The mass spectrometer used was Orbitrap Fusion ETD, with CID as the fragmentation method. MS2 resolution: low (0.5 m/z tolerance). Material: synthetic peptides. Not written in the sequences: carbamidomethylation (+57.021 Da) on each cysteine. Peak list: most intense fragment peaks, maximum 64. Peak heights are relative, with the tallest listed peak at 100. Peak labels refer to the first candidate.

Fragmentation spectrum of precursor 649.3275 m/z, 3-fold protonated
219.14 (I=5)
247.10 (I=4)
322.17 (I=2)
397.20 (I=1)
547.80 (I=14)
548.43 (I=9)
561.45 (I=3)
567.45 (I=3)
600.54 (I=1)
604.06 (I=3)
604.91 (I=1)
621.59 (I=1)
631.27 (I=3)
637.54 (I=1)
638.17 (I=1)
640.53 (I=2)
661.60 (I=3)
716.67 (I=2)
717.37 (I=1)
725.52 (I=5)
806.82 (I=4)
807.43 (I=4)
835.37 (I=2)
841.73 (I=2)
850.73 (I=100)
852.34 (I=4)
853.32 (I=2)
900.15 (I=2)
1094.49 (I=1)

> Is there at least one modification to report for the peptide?
None to report.

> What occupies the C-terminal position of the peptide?
Arginine (R).

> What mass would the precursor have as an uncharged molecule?
1944.961 Da, where the mass equals 3 times (m/z − 1.00728).

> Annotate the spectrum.
631.27,y5
1094.49,y9
547.80,y9^2
661.60,y11^2
725.52,y12^2
806.82,y13^2
850.73,y14^2
567.45,y14^3
247.10,b2
852.34,b7
219.14,a2
853.32,b7 iso1

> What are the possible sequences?
  FVSYQNIPTHQAQAWR [0.99]

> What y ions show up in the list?
y5, y9, y11, y12, y13 and y14.

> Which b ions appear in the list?
b2 and b7.

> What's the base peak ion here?
m/z 850.73, ion y14^2, the last 14 residues (SYQNIPTHQAQAWR), charge 2+.

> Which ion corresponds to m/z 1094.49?
m/z 1094.49 = y9; the last 9 residues (PTHQAQAWR), charge 1+.